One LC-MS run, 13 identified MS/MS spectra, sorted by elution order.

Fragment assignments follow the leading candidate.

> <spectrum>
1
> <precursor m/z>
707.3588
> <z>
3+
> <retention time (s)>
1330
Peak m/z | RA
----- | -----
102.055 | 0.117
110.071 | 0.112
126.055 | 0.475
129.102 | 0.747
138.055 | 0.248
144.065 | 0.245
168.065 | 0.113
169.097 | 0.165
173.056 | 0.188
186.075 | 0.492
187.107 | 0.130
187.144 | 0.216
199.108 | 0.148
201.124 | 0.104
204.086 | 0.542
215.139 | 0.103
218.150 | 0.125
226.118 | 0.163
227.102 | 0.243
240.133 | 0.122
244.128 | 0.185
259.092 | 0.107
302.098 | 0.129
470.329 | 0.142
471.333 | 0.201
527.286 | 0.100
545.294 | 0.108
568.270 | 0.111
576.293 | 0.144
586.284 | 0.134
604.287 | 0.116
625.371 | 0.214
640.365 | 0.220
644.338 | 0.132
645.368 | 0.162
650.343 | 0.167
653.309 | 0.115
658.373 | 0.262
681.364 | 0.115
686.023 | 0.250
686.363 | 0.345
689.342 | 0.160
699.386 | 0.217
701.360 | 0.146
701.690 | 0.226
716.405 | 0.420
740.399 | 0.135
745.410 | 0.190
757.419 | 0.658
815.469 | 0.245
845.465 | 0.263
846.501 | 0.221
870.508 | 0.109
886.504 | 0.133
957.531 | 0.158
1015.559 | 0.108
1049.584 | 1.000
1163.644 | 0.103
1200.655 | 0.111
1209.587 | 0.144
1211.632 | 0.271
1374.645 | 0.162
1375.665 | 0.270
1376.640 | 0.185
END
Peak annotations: y2 218.150, y6 645.368, y7 716.405, y8 815.469, y9 886.504, y10 1015.559, y13^2 681.364, y14^2 745.410, y16^2 845.465, b2 173.056, b3 302.098, b12^2 653.309, y1-18 129.102, y2-17 201.124, parent-64^3 686.023, parent-18^3 701.360, parent-17^3 701.690, immonium E 102.055, parent-64^3 isotope 686.363
Top hit: GDEETVKKAM(+15.99)EAVANQGKAK
Est. probability: 99%
Chemical formula: C87H150N26O33S
Matched intensity: 30%

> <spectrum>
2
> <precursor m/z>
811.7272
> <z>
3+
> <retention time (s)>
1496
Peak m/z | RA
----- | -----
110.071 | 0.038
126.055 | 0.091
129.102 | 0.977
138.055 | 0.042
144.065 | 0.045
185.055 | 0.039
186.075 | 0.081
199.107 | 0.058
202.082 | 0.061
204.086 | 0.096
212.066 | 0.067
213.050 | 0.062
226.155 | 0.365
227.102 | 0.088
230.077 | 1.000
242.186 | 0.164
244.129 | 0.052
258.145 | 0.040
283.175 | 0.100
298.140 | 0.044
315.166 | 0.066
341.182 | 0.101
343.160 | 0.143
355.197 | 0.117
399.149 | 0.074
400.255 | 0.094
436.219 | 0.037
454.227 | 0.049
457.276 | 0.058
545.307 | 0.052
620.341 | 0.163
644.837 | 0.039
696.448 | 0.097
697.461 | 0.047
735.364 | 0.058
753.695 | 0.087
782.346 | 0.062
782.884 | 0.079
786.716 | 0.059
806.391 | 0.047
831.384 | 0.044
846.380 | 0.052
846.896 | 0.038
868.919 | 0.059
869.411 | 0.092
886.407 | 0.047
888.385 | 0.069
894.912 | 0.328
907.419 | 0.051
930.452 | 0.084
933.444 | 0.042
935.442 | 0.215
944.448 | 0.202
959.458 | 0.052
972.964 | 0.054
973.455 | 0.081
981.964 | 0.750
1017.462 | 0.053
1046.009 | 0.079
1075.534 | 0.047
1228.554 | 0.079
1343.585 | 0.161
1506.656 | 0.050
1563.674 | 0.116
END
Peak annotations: y4 400.255, y5 457.276, y6 620.341, y7 735.364, y10 1075.534, y12^2 644.837, y14^2 782.884, y16^2 868.919, y17^2 933.444, y18^2 981.964, y19^2 1046.009, b2 230.077, b3 343.160, b8 869.411, b16^2 907.419, b18^2 1017.462, y18-18^2 972.964, y18-17^2 973.455, b2-18 212.066, b2-17 213.050, b4-17 454.227, a2 202.082, a3 315.166, internal-PE-28 199.107, internal-KP 226.155, internal-PE 227.102, internal-LK 242.186, internal-KD 244.129, internal-GPK 283.175, internal-PKD 341.182, internal-KPE 355.197, internal-PEGD 399.149
Top hit: DNLKPEGDFEGRPKDDYGPKVG
Est. probability: 99%
Chemical formula: C106H161N29O37
Matched intensity: 55%

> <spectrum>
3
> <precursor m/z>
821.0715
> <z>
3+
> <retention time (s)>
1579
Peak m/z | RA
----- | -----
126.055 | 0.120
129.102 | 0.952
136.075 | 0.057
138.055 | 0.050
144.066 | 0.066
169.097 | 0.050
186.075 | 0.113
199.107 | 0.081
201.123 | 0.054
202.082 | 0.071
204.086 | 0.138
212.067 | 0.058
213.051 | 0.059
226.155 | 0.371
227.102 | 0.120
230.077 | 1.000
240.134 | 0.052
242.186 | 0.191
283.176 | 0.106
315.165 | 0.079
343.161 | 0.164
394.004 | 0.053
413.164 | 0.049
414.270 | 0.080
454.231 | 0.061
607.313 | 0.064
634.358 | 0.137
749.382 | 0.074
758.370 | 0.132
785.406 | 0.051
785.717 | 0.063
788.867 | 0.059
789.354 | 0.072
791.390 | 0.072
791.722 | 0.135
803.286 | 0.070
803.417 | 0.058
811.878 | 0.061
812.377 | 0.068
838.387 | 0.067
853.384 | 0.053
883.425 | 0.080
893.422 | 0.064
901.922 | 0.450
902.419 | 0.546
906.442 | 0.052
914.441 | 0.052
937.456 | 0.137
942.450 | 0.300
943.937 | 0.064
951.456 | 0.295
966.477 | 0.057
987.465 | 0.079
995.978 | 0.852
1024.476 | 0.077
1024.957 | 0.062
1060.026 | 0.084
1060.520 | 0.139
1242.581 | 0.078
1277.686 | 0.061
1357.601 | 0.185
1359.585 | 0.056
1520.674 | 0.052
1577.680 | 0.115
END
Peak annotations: y4 414.270, y6 634.358, y7 749.382, y19^2 1060.026, b2 230.077, b3 343.161, b8 883.425, b16^2 914.441, b17^2 995.978, b18^2 1024.476, b2-18 212.067, b2-17 213.051, b4-17 454.231, b17-17^2 987.465, a2 202.082, a3 315.165, internal-GPK 283.176, internal-PEGE 413.164, immonium Y 136.075, y19^2 isotope 1060.520
Top hit: DNLKPEGEFEGRPKDDYGPKIG
Est. probability: 90%
Chemical formula: C108H165N29O37
Matched intensity: 36%

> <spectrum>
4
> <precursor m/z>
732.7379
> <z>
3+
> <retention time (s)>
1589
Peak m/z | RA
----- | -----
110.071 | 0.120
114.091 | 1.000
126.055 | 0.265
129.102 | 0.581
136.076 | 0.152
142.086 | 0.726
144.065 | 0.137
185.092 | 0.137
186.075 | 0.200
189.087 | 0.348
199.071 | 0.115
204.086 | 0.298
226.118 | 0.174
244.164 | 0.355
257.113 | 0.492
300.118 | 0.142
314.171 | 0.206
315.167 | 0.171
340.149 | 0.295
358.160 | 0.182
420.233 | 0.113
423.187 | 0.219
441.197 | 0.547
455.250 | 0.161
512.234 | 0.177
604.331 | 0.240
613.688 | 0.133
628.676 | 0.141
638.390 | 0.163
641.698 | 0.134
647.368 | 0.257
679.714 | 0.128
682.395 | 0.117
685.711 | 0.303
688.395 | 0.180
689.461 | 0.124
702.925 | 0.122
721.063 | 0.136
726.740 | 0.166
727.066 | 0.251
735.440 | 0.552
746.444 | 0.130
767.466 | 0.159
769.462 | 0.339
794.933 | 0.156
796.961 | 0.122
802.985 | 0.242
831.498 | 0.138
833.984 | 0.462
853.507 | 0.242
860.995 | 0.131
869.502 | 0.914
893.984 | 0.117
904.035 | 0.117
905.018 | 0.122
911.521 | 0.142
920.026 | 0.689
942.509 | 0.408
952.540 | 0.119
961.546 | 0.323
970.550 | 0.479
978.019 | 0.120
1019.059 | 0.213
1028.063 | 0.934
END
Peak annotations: y5 604.331, y7 831.498, y13^2 769.462, y14^2 833.984, y15^2 869.502, y16^2 920.026, y16^3 613.688, y17^2 970.550, y17^3 647.368, y18^2 1028.063, y18^3 685.711, b1 142.086, b2 257.113, b3 358.160, b15^2 860.995, y17-18^2 961.546, y18-18^2 1019.059, b3-18 340.149, b4-18 441.197, b5-18 512.234, a1 114.091, parent-18^3 726.740, parent-17^3 727.066, immonium H 110.071
Top hit: (+42.01)-VDTTAEATKRLHVKKQTLD
Est. probability: 99%
Chemical formula: C94H162N28O32
Matched intensity: 55%

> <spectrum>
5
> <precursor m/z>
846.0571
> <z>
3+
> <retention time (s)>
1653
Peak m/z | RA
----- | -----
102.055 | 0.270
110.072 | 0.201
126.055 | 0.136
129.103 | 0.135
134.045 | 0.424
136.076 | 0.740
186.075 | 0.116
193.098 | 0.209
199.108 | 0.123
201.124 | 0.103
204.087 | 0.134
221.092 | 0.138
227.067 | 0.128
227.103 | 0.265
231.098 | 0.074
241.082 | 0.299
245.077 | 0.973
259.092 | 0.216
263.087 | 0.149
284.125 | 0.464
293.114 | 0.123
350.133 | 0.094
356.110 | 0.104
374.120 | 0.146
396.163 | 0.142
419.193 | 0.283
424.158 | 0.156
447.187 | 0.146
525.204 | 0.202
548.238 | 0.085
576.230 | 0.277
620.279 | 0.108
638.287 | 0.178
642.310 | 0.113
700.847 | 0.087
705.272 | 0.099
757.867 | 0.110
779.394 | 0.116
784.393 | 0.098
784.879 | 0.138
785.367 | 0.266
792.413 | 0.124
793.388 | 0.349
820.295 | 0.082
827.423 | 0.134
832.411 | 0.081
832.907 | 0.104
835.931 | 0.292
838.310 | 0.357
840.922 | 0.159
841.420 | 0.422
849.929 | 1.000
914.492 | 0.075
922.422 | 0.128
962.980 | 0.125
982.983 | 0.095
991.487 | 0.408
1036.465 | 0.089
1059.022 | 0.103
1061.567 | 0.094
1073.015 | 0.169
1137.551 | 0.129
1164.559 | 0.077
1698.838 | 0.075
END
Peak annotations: y1 134.045, y2 263.087, y7 838.310, b4 424.158, b5 525.204, b6 638.287, b7 785.367, b8 922.422, b9 1036.465, b10 1164.559, b12^2 700.847, b13^2 757.867, b14^2 793.388, b15 1698.838, b15^2 849.929, b17^2 962.980, b18^2 991.487, b19^2 1073.015, b20^2 1137.551, y2-18 245.077, y3-18 374.120, y7-18 820.295, b6-18 620.279, b11-18^2 642.310, b14-18^2 784.393, b14-17^2 784.879, b15-18^2 840.922, b15-17^2 841.420, b18-17^2 982.983, a4 396.163, internal-GY-28 193.098, internal-PE-28 199.108, internal-GY 221.092, internal-PE 227.103, internal-EE-28 231.098, internal-EE-18 241.082, internal-EE 259.092, internal-PEG 284.125, internal-YE 293.114, internal-EGY 350.133, internal-PEGY 447.187, internal-PEGYE 576.230, internal-PEGYEE 705.272, immonium E 102.055, immonium H 110.072, immonium Y 136.076
Top hit: DGNHTLFHNKHVNALPEGYEED
Est. probability: 99%
Chemical formula: C110H158N32O38
Matched intensity: 82%

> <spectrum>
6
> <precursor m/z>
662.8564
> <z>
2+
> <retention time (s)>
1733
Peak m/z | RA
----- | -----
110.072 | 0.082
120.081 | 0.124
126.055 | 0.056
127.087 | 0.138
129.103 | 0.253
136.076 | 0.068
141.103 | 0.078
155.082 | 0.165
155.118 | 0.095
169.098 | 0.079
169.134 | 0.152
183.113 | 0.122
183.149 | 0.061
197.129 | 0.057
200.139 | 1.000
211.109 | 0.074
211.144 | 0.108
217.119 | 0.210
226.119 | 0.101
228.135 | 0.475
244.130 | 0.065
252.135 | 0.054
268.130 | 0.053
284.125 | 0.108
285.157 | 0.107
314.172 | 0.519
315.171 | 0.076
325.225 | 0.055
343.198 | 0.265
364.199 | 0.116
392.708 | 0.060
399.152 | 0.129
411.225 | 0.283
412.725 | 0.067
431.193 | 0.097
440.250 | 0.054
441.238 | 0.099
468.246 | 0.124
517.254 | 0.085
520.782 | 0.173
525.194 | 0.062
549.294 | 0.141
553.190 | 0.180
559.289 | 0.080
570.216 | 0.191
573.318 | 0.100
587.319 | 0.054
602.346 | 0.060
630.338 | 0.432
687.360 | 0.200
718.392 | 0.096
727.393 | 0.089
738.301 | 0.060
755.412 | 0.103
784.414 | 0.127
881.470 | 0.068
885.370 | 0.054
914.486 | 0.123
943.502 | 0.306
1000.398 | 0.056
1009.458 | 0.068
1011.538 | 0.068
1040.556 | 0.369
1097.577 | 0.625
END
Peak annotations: y2 217.119, y3 314.172, y4 411.225, y5 468.246, y7 718.392, y9 943.502, y10 1040.556, y10^2 520.782, y11 1097.577, y11^2 549.294, b2 228.135, b3 285.157, b9 914.486, b10 1011.538, b2-17 211.109, b3-17 268.130, b4-18 364.199, a2 200.139, internal-GP-28 127.087, internal-GP 155.082, internal-PQ 226.119, internal-GPP 252.135, internal-PPQHI 573.318, internal-PPQHIG 630.338, immonium H 110.072
Top hit: NIGPPQHIGPPPT
Est. probability: 99%
Chemical formula: C60H93N17O17
Matched intensity: 61%

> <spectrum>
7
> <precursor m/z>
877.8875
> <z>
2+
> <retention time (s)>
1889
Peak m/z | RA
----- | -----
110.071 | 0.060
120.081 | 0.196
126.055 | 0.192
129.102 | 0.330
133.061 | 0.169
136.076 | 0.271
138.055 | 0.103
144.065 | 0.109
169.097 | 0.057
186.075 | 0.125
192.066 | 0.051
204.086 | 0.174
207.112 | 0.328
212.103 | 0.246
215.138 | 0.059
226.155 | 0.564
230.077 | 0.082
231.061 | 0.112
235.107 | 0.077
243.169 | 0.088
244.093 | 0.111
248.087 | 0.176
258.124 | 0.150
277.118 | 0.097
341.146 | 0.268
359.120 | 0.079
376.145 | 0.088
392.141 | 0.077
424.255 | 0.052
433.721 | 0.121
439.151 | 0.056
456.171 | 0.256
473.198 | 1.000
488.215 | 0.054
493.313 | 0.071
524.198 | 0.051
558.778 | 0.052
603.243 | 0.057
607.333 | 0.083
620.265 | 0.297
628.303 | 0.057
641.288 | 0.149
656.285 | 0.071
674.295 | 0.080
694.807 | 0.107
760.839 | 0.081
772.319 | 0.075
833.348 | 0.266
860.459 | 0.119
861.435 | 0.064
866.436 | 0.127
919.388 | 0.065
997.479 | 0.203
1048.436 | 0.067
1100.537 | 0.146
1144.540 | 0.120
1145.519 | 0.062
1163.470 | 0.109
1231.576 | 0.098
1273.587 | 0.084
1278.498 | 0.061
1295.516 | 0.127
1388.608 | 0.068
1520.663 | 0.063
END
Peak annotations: y1 133.061, y2 248.087, y4 524.198, y13 1295.516, y15 1520.663, y15^2 760.839, b2 235.107, b12 1100.537, b13 1231.576, y2-18 230.077, y2-17 231.061, y3-18 359.120, y13-17 1278.498, a2 207.112, internal-PKPGI 493.313, immonium F 120.081, immonium Y 136.076
Top hit: AYPKPGIGGSGDMFEDN
Est. probability: 90%
Chemical formula: C76H111N19O27S
Matched intensity: 24%

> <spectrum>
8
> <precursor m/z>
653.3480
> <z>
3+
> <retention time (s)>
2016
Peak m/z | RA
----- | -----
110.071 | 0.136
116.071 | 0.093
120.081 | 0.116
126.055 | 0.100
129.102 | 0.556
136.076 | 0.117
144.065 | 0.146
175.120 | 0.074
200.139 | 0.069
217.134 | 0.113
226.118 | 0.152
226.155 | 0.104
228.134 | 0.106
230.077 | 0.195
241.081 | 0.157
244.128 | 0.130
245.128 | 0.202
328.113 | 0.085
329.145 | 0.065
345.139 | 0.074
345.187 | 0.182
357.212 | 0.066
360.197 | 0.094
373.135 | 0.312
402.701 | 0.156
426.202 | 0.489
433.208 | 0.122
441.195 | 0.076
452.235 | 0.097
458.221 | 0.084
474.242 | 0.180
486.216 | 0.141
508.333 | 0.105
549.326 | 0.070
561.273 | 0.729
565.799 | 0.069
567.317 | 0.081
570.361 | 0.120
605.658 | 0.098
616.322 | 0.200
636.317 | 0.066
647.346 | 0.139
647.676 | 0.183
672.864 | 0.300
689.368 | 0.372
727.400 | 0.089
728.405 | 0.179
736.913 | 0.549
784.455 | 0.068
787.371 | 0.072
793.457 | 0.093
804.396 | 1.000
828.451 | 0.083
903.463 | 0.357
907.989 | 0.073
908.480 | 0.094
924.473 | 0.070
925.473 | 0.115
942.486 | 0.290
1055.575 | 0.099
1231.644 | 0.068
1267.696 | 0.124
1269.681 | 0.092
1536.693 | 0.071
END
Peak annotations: y1 175.120, y4 360.197, y5 474.242, y6 561.273, y7 689.368, y7^2 345.187, y8 804.396, y8^2 402.701, y9 903.463, y9^2 452.235, y11^2 565.799, y12 1231.644, y12^2 616.322, y13^2 672.864, y14^2 736.913, y15^2 793.457, y16^3 567.317, y17^2 907.989, y17^3 605.658, b1 144.065, b3 373.135, b4 486.216, b6 727.400, b7 828.451, b8 942.486, b9 1055.575, b11 1269.681, y8-17 787.371, y14-17^2 728.405, y15-18^2 784.455, b2-18 241.081, b8-18 924.473, a1 116.071, a3 345.139, a4 458.221, parent-18^3 647.346, parent-17^3 647.676, internal-NI-28 200.139, internal-NI 228.134, internal-DN 230.077, internal-DK 244.128
Top hit: (+42.01)-TDNIKLTNLVDKSNGGAR
Est. probability: 99%
Chemical formula: C81H140N26O30
Matched intensity: 70%

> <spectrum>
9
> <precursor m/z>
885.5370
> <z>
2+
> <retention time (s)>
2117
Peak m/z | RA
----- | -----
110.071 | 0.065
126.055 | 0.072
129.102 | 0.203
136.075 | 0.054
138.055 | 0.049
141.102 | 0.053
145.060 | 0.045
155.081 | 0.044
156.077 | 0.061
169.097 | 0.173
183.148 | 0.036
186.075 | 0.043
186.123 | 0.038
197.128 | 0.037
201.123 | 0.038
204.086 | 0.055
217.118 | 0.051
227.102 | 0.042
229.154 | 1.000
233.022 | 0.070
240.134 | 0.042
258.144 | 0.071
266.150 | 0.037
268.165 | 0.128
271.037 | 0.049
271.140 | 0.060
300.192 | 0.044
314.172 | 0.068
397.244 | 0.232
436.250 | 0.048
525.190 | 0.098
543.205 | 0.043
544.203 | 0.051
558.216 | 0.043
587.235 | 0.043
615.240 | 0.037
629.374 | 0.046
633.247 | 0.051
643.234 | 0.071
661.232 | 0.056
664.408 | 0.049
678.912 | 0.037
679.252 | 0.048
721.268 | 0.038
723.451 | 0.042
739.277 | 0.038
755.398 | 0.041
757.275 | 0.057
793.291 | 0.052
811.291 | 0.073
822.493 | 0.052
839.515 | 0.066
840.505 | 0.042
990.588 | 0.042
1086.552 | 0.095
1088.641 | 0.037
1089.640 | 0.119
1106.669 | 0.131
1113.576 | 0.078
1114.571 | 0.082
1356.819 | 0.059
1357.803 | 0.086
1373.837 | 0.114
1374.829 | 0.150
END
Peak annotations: y2 229.154, y3 300.192, y4 397.244, y7 664.408, b3 271.140, b9 839.515, b12 1106.669, b15 1373.837, b9-17 822.493, b11-17 990.588, b12-17 1089.640, b14-17^2 629.374, b15-17 1356.819, b15-17^2 678.912, internal-AP-28 141.102, internal-AP 169.097, internal-GK 186.123, internal-VP 197.128, internal-AAP 240.134, internal-PAP 266.150, internal-PAV 268.165, b15 isotope 1374.829
Top hit: QAALGKKAAPAVPAVPAPI
Est. probability: 90%
Chemical formula: C82H140N22O21
Matched intensity: 52%

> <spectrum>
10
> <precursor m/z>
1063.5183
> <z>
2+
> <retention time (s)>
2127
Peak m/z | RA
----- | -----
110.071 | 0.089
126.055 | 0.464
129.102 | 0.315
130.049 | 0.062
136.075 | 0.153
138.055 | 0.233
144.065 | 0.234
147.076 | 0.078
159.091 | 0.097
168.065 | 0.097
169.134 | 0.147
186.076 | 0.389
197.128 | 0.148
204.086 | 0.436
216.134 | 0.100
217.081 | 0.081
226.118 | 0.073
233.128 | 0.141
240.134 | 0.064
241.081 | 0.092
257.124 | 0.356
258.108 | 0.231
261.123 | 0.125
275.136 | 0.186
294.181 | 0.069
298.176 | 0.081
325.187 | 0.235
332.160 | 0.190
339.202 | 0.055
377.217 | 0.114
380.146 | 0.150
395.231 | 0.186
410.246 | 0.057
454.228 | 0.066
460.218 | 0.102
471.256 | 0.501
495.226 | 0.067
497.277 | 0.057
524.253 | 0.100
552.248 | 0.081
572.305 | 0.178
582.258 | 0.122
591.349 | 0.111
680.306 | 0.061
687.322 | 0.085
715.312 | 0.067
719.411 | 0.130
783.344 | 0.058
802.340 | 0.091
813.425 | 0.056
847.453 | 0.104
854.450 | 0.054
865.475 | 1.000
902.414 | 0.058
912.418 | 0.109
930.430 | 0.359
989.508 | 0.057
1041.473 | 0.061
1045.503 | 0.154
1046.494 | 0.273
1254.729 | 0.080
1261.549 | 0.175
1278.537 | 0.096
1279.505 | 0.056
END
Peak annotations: y1 147.076, y2 275.136, y4 471.256, y5 572.305, y8 865.475, b5 552.248, b6 715.312, b7 802.340, b11 1261.549, y1-17 130.049, y2-18 257.124, y2-17 258.108, y4-17 454.228, y8-18 847.453, a5 524.253, internal-PPV 294.181, internal-PVT 298.176, internal-PVQ 325.187, internal-PYA 332.160, internal-PPVT 395.231, internal-PYAQ 460.218, internal-YPYA 495.226, internal-PYAYS 582.258, internal-PPVTPV 591.349, immonium Y 136.075
Top hit: GYPYAYSPYAQPPVTPVQQ
Est. probability: 90%
Chemical formula: C101H140N22O29
Matched intensity: 45%

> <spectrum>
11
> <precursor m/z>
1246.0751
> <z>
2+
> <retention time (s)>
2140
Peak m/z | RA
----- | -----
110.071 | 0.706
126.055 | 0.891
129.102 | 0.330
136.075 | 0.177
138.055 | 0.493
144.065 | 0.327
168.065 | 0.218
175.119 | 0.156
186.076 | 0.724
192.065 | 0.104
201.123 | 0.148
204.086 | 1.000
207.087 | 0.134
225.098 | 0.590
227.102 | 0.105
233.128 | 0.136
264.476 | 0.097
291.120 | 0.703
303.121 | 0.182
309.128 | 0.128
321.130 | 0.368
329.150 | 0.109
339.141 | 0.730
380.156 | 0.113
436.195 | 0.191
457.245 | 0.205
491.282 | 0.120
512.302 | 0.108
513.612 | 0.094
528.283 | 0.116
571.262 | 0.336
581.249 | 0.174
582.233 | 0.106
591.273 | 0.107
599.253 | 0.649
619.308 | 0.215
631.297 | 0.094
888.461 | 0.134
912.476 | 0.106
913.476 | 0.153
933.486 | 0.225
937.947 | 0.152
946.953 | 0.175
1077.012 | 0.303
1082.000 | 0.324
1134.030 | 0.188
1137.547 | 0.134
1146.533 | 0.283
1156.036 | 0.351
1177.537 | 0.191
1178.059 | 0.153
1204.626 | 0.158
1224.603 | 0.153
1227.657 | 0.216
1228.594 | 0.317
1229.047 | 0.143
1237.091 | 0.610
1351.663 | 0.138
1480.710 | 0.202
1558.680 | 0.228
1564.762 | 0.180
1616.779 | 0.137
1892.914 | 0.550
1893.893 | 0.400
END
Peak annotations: y2 329.150, y3 457.245, y7 933.486, y9 1204.626, y10 1351.663, y11 1480.710, y14 1892.914, y14^2 946.953, y16^2 1077.012, y17^2 1134.030, y18^2 1177.537, b2 225.098, b3 339.141, b4 436.195, b5 599.253, b12 1558.680, b17^2 1082.000, y14-18^2 937.947, b2-18 207.087, b3-18 321.130, b5-18 581.249, b5-17 582.233, b18-18^2 1146.533, a5 571.262, parent-18^2 1237.091, immonium H 110.071, immonium Y 136.075
Top hit: HSNPYPWEEFRDGKQYKFY
Est. probability: 99%
Chemical formula: C118H155N29O32
Matched intensity: 47%

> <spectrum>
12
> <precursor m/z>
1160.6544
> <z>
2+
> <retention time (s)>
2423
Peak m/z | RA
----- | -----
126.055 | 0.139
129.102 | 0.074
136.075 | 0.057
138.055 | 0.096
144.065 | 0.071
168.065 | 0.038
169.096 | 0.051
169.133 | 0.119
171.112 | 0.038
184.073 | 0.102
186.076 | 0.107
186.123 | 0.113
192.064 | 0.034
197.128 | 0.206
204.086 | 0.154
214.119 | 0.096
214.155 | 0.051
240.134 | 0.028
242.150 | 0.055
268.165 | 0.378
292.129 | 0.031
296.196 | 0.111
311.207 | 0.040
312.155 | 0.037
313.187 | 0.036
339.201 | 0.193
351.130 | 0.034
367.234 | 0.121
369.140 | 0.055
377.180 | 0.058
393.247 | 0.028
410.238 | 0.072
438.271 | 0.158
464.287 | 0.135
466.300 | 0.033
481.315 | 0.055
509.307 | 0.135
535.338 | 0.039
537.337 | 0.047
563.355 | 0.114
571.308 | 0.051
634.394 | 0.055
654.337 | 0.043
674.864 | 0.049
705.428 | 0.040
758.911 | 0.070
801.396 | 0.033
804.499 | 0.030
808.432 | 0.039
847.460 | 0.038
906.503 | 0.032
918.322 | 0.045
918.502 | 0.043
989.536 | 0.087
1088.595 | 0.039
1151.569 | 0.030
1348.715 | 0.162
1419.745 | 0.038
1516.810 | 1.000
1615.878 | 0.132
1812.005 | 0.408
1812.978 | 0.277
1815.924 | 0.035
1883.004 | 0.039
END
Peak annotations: y8 847.460, y9 918.502, y10 989.536, y11 1088.595, y13 1348.715, y13^2 674.864, y14 1419.745, y15 1516.810, y15^2 758.911, y16 1615.878, y16^2 808.432, y18 1812.005, y18^2 906.503, y19 1883.004, b2 171.112, b3 242.150, b4 339.201, b5 438.271, b6 509.307, b8 705.428, b9 804.499, a3 214.155, a4 311.207, a6 481.315, internal-AP 169.096, internal-PV-28 169.133, internal-PV 197.128, internal-VAP 268.165, internal-PVV 296.196, internal-VAPV 367.234, internal-PVVP 393.247, internal-PVAPV 464.287, internal-PVAPVV 563.355, immonium Y 136.075
Top hit: AVAPVAPVVPAPYVAATSSQVVAR
Est. probability: 99%
Chemical formula: C106H174N28O30
Matched intensity: 68%

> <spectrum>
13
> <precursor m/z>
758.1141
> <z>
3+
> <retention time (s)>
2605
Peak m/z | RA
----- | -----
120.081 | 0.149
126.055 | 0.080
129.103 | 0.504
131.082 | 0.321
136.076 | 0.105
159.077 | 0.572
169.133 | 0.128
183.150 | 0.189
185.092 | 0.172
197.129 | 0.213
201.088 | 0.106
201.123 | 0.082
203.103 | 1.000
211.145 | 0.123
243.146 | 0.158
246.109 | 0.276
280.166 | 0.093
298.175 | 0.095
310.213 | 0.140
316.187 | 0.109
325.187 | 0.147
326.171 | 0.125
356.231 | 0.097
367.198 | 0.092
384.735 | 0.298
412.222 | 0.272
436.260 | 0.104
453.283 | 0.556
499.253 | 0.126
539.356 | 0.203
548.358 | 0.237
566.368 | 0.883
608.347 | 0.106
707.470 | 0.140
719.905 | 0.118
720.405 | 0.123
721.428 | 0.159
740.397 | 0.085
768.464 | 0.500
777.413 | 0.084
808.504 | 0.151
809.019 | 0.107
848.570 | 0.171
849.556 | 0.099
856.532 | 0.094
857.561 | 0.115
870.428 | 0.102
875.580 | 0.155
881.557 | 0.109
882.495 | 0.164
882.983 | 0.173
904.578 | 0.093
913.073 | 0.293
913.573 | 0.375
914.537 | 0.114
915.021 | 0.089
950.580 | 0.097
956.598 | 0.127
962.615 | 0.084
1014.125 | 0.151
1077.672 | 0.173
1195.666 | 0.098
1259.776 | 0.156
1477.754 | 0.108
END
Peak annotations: y2 203.103, y3 316.187, y7 768.464, y7^2 384.735, y8 881.557, y10 1077.672, y15^2 808.504, y19^2 1014.125, b2 159.077, b3 246.109, b12 1195.666, b18^2 915.021, y2-18 185.092, y3-18 298.175, y9-18 962.615, y16-18^2 856.532, y17-18^2 913.073, y17-17^2 913.573, y18-18^2 956.598, a2 131.082, internal-PV-28 169.133, internal-IP-28 183.150, internal-PV 197.129, internal-SL 201.123, internal-IP 211.145, internal-NK 243.146, internal-PVI 310.213, internal-LNP 325.187, internal-LNK 356.231, internal-PSLN 412.222, internal-PLNK 453.283, internal-PVIKT 539.356, internal-PLNKL 566.368
Top hit: SASPSLNPVIKTPVIPLNKLPS
Est. probability: 90%
Chemical formula: C104H178N26O30
Matched intensity: 66%

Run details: Biological source: Diaphorina citri. The study develops methods to extract endogenous peptides from the Asian citrus psyllid, the insect vector of the bacteria causing Huanglongbing, and describes its native peptidome with a focus on candidate neuropeptides. Phenol, chloroform/methanol and TCA/acetone extraction methods were compared. These peptides were analyzed without prior protease digestion. The mass spectrometer was Orbitrap Fusion Lumos.